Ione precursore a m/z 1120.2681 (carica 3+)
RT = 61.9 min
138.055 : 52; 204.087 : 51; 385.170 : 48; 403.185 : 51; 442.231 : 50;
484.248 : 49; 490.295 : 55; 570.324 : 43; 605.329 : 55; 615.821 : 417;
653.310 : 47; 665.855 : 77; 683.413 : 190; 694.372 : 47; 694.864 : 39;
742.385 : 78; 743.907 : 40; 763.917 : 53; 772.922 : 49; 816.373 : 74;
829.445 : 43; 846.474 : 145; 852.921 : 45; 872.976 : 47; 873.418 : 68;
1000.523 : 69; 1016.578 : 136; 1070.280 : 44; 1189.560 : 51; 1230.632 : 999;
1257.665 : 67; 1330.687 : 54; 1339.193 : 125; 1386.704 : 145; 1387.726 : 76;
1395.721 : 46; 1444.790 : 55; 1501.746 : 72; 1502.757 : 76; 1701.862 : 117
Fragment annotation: b4 at 442.231; y4 at 490.295; b5 at 570.324; y5 at 605.329; y10^2+ at 615.821; b12^2+ at 665.855; b6 at 683.413; y6 at 742.385; b14-H2O^2+ at 763.917; b14^2+ at 772.922; b7-NH3 at 829.445; b7 at 846.474; b16^2+ at 872.976; y7 at 873.418; b9 at 1016.578; y10 at 1230.632; b12 at 1330.687; y12 at 1386.704; y13 at 1501.746; y13 isotope at 1502.757; y15 at 1701.862
Match: ALEQKLYGLQADITISLDGVPFLMHDTTLR [confident]
Modified residues: none; Monoisotopic mass: 3357.7643 Da; Mass error: +5.4 ppm; Explained intensity: 73%; From protein: Glycerophosphodiester phosphodiesterase domain-containing protein 5 (GDPD5, Q8WTR4); Residues: 251-280; Organism: Homo sapiens; Neutral mass: 3357.782 Da; Order not fixed by the main ion series: A1-Q4, G8-L9, Q10-D12, I13-T14, G19-V20, P21-L23, T27-R30

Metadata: Sampled organism(s): Homo sapiens. The sample was digested using trypsin. Which fragmentation method? HCD.